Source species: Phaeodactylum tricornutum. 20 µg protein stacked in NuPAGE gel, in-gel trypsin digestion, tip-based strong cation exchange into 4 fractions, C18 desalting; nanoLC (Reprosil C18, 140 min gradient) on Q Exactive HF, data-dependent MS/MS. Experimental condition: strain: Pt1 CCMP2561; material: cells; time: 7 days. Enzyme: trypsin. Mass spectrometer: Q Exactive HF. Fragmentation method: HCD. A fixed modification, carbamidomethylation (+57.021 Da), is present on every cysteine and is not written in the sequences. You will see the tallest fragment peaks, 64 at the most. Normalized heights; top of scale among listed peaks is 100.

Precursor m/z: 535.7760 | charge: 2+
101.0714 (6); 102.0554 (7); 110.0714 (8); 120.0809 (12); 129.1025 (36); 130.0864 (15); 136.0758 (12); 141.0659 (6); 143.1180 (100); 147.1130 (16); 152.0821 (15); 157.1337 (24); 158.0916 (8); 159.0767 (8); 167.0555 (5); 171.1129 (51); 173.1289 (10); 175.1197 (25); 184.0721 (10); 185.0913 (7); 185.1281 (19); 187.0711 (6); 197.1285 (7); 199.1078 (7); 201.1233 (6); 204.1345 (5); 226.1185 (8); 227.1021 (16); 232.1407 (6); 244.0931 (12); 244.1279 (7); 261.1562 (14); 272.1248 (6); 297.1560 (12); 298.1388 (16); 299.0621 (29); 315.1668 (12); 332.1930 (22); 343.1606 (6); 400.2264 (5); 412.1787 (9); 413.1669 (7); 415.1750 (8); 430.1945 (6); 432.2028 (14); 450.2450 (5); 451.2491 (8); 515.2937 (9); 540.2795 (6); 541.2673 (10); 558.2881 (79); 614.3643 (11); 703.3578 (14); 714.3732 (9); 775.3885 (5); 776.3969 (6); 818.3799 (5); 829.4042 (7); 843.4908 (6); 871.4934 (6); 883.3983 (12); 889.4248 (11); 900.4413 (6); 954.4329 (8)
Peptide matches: {"GLADGVPEANK": 0.99}
PTMs: none; Chemical formula: C45H75N13O17; Matched intensity: 60%; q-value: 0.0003; Protein: Tr-type G domain-containing protein (PTTT1_LOCUS10886, A0A8J9X1A3)
Interpreted peaks:
imm. E: 102.0554
y(1)-18: 129.1025
y(1)-17: 130.0864
a(2): 143.1180
y(1): 147.1130
internal LA-28: 157.1337
internal AD-28: 159.0767
b(2): 171.1129
internal LA: 185.1281
internal AD: 187.0711
internal VP: 197.1285
internal PE-28: 199.1078
internal PE: 227.1021
internal ADG: 244.0931
y(2)-17: 244.1279
y(2): 261.1562
internal DGV: 272.1248
internal PEA: 298.1388
y(3)-17: 315.1668
y(3): 332.1930
internal ADGV: 343.1606
y(5)-18: 540.2795
y(5)-17: 541.2673
y(5): 558.2881
y(7): 714.3732
y(8): 829.4042
y(9): 900.4413